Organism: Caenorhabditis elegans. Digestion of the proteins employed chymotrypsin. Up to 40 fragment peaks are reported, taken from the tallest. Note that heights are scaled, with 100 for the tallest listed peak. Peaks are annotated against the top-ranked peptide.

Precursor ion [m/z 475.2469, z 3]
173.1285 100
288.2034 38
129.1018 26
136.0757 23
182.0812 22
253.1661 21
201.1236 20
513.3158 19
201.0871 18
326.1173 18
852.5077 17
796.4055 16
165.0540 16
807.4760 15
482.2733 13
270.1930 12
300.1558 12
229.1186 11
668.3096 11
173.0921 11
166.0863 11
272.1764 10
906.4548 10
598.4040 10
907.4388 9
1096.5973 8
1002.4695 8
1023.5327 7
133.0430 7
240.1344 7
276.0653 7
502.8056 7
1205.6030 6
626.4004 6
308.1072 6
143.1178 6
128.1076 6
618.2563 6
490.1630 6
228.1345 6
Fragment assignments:
Imm-C(cam)	133.0430
y1	166.0863
a2	173.1285
b2	201.1236
internal VEA	300.1558
y2-18	308.1072
y2	326.1173
y5	668.3096
y6	796.4055
y7-18	906.4548
y7-17	907.4388
y8	1023.5327
y10-18	1205.6030
First choice: TVEAVQKDKVC(+57.02)F (99%)
Monoisotopic mass: 1422.7177 Da | Intensity explained: 40% | Bond coverage: 6 of 11 | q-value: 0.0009 | Protein match: Palmitoyl-CoA hydrolase (C17C3.1, Q9BIA9) | Protein positions: 138-149 | Termini: one end was not made by the enzyme | Stretches of unproven order: T1-V2, E3-A4, V5-Q6, D8-V10